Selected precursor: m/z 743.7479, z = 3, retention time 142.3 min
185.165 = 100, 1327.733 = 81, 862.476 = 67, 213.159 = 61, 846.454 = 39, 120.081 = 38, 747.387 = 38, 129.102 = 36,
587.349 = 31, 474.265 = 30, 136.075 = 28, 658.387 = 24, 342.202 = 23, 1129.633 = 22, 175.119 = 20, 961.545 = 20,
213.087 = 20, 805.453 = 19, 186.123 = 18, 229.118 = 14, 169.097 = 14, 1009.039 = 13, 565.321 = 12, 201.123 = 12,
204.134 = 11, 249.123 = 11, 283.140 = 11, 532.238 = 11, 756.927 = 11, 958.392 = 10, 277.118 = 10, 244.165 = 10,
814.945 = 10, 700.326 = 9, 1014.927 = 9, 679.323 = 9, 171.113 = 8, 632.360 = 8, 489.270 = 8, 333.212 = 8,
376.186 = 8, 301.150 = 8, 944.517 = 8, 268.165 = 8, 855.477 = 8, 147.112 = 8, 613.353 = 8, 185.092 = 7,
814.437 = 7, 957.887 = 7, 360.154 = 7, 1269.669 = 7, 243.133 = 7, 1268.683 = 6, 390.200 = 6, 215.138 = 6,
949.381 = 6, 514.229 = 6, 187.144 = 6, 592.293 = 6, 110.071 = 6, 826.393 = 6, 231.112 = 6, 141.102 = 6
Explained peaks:
a2 185.165
y13 1327.733
y8 862.476
b2 213.159
Imm-F 120.081
y5 587.349
y4 474.265
y6 658.387
b3 342.202
y11 1129.633
y1 175.119
y9 961.545
y7 805.453
GK internal 186.123
VE internal 229.118
PA internal 169.097
y19^2 1009.039
y11^2 565.321
VE-CO internal 201.123
EF-CO internal 249.123
y15^2 756.927
EF internal 277.118
y16^2+i 814.945
AV internal 171.113
b4 489.270
VEF internal 376.186
DGK internal 301.150
y18^2 944.517
PAV internal 268.165
y16^2 814.437
IE internal 243.133
b12 1268.683
EFL internal 390.200
IE-CO internal 215.138
PA-CO internal 141.102
ID: LVEFLDGKPTPAVGFALGIER
Estimated confidence: fair
Other contenders: LVEFLDGKPTPAVGFAIGIER (speculative)

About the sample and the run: Proteins were digested with trypsin.